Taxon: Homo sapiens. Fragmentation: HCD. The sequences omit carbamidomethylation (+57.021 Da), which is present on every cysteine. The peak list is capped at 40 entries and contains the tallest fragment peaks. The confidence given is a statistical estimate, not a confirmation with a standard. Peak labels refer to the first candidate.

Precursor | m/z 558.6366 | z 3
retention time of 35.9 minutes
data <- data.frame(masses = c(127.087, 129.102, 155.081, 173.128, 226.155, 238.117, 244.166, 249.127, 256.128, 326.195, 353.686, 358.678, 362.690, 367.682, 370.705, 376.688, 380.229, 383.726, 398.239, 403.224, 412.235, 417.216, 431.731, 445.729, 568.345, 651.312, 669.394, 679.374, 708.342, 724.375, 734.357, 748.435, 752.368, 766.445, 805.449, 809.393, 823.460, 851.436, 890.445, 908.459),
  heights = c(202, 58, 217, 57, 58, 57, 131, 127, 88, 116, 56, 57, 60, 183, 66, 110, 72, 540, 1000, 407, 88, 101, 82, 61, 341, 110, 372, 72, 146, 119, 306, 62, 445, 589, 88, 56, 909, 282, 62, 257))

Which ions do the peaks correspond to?
- int GP-CO, 127.087
- y1-H2O+, 129.102
- int GP, 155.081
- y2-H2O+, 226.155
- int PGT-H2O, 238.117
- y2+, 244.166
- b5++, 249.127
- int PGT, 256.128
- y7-H2O++, 326.195
- b8-H2O++, 367.682
- b8++, 376.688
- y4-H2O+, 380.229
- y8++, 383.726
- y4+, 398.239
- y9++, 412.235
- b9-H2O++, 417.216
- b10-H2O++, 445.729
- y6+, 568.345
- y7+, 669.394
- a8+, 724.375
- b8-H2O+, 734.357
- y8-H2O+, 748.435
- b8+, 752.368
- y8+, 766.445
- y9-H2O+, 805.449
- y9+, 823.460
- b9+, 851.436
- b10-H2O+, 890.445
- b10+, 908.459

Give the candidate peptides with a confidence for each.
GERGPPGTVGPTGLPGPK [confident, 99%]

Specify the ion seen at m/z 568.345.
m/z 568.345 is labelled y6+, which refers to the last 6 residues (GLPGPK), charge 1+.

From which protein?
Collagen alpha-1(XX) chain (COL20A1, Q9P218), residues 1165 to 1182.

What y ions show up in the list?
y2, y4, y6, y7, y8 and y9.

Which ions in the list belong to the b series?
b5, b8, b9 and b10.